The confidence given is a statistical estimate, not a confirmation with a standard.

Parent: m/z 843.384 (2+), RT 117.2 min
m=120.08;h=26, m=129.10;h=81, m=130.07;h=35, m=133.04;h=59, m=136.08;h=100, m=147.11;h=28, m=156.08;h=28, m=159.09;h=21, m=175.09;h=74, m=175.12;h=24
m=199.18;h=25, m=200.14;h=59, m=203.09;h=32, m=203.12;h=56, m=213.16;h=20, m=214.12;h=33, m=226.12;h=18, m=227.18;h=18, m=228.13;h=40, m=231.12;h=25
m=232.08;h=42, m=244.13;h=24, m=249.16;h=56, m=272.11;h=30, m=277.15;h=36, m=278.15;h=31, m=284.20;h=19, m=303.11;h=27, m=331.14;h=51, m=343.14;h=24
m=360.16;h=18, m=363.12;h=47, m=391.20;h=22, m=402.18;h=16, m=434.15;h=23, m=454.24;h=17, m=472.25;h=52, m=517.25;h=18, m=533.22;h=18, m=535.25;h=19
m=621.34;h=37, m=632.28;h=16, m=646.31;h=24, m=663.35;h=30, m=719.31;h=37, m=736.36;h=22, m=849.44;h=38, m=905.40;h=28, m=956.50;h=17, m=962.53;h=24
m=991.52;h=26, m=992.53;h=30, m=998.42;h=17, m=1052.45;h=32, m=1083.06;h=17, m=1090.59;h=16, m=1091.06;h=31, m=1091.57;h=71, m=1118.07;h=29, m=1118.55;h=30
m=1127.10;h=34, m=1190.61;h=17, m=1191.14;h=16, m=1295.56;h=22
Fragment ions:
120.08,Imm-F
129.10,y1-H2O
133.04,Imm-C(cam)
136.08,Imm-Y
147.11,y1
159.09,Imm-W
200.14,a2
228.13,b2
244.13,y3-NH3
360.16,y7++
391.20,b3
434.15,int. WSC(+57.02)
472.25,y5
632.28,y6
719.31,y7
905.40,y8
1052.45,y9
1295.56,y11
Match: NLYGWFWSC(+57.02)PNGGK
Match probability: 99%
Molecular formula: C79H104N20O20S
Calculated monoisotopic mass: 1684.7456 Da
Bond coverage: 8 of 13
Organism: Nematostella vectensis
Observed mass: 1684.753 Da
Residues whose order the peaks leave open: N1-L2, G4-W5, P10-G13

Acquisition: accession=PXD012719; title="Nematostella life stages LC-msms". Sample organism: Nematostella vectensis. Digestion of the proteins employed trypsin. Fragmentation by HCD; spectra measured on Q Exactive.